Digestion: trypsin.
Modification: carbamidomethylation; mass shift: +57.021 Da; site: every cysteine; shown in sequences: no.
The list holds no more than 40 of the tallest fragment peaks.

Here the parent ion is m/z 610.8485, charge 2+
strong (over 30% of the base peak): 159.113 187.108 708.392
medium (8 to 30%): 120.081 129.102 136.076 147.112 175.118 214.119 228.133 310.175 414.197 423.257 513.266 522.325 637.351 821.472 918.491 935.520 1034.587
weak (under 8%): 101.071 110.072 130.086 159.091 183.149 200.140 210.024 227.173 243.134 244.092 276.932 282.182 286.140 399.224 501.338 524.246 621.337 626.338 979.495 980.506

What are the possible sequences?
1. SVVNLADVIYK (confident, 99%)

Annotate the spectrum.
y(1) (147.112), y(2) (310.175), y(3) (423.257), y(4) (522.325), y(5) (637.351), y(6) (708.392), y(7) (821.472), y(8) (935.520), y(9) (1034.587), b(2) (187.108), y(1)-H2O (129.102), y(1)-NH3 (130.086), y(8)-NH3 (918.491), a(2) (159.113), int NL-CO (200.140), int VN (214.119), int NL (228.133), int ADV (286.140), int LADV (399.224), int NLAD (414.197), imm(Y) (136.076)

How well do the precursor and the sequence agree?
The calculated m/z comes out at 610.8479, for an error of +1.0 ppm.

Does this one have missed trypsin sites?
No missed sites.

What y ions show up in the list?
y1, y2, y3, y4, y5, y6, y7, y8 and y9.

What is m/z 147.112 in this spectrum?
Assignment for m/z 147.112: y(1), i.e. the last residue (K), charge 1+.